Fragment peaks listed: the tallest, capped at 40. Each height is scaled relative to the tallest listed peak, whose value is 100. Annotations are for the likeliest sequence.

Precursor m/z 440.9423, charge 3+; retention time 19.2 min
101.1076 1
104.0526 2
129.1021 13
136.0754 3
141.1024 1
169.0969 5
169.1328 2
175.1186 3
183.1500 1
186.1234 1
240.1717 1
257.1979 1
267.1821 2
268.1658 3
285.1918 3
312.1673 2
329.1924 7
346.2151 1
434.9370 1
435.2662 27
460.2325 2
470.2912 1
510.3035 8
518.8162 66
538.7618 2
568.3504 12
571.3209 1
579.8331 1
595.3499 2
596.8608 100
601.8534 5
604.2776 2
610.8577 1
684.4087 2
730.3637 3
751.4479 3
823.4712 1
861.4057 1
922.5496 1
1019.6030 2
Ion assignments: 175.1186 (y1), 329.1924 (y3), 571.3209 (y5), 684.4087 (y6), 470.2912 (y8++), 518.8162 (y9++), 346.2151 (y9+++), 568.3504 (y10++), 596.8608 (y11++), 186.1234 (b2), 285.1918 (b3), 312.1673 (y3-NH3), 823.4712 (y7-NH3), 922.5496 (y8-NH3), 1019.6030 (y9-NH3), 510.3035 (y9-NH3++), 169.0969 (b2-NH3), 267.1821 (b3-H2O), 268.1658 (b3-NH3), 101.1076 (a1), 257.1979 (a3), 434.9370 (precursor-H2O+++), 435.2662 (precursor-NH3+++)
Peptide call: KGVPVRLEIGPR
Confidence: 99%
Close rivals: none
Molecular formula: C59H105N19O15
Theoretical neutral mass: 1319.8038 Da
Explained intensity: 85%
Bonds covered: 8 of 11
Protein match: Proline--tRNA ligase (proS, B2UL92)
Location: 364-375
Taxon: Akkermansia muciniphila
Measured neutral mass: 1319.805 Da
Residues the ladder does not order: V5-R6, E8-I9, G10-P11

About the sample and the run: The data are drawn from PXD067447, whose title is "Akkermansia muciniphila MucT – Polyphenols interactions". Organism of origin: Akkermansia muciniphila ATCC BAA-835. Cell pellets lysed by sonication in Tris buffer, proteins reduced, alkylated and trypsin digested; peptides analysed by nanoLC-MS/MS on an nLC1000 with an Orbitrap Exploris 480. Digested with trypsin. These are HCD spectra acquired on Orbitrap Exploris 480.